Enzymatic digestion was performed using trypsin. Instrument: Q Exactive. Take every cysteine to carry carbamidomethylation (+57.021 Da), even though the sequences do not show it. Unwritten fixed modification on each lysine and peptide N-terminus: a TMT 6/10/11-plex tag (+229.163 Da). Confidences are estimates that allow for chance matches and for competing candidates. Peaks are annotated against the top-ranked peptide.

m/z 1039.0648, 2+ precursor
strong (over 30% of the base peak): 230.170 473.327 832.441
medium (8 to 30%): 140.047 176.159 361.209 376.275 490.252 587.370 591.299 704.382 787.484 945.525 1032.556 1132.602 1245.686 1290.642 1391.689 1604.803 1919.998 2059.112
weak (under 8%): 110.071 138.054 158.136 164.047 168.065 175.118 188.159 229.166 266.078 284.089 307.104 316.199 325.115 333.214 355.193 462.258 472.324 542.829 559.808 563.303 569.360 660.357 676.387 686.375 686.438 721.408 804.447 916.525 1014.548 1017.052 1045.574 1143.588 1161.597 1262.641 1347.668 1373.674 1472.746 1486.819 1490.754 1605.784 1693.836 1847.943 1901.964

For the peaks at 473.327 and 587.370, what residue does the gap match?
Gap 114.043: asparagine (N), residue mass 114.043.

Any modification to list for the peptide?
No modification to report.

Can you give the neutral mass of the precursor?
Taking the proton mass 1.00728 off the m/z and then multiplying by 2 gives 2076.115 Da.

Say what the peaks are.
376.275: y_1
473.327: y_2
587.370: y_3
686.438: y_4
787.484: y_5
916.525: y_6
1045.574: y_7
1132.602: y_8
1245.686: y_9
1486.819: y_11
361.209: b_1
490.252: b_2
591.299: b_3
704.382: b_4
832.441: b_5
945.525: b_6
1032.556: b_7
1161.597: b_8
1290.642: b_9
1391.689: b_10
1490.754: b_11
1604.803: b_12
569.360: y_3-H2O
686.375: b_4-H2O
1014.548: b_7-H2O
1143.588: b_8-H2O
1373.674: b_10-H2O
1472.746: b_11-H2O
333.214: a_1
462.258: a_2
563.303: a_3
676.387: a_4
804.447: a_5
1262.641: a_9
230.170: tag ion

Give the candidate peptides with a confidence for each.
1) METLQLSEETVNPK (near certain, 99%)

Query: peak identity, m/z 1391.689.
The identity of the m/z 1391.689 peak is b_10: the first 10 residues (METLQLSEET), charge 1+.

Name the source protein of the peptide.
non-specific serine/threonine protein kinase (NEMVEDRAFT_v1g232710, A7S521), residues 43 to 56.

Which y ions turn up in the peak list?
y1, y2, y3, y4, y5, y6, y7, y8, y9 and y11.

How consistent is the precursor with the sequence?
The m/z should be 1039.0662 in theory, so the error is -1.3 ppm.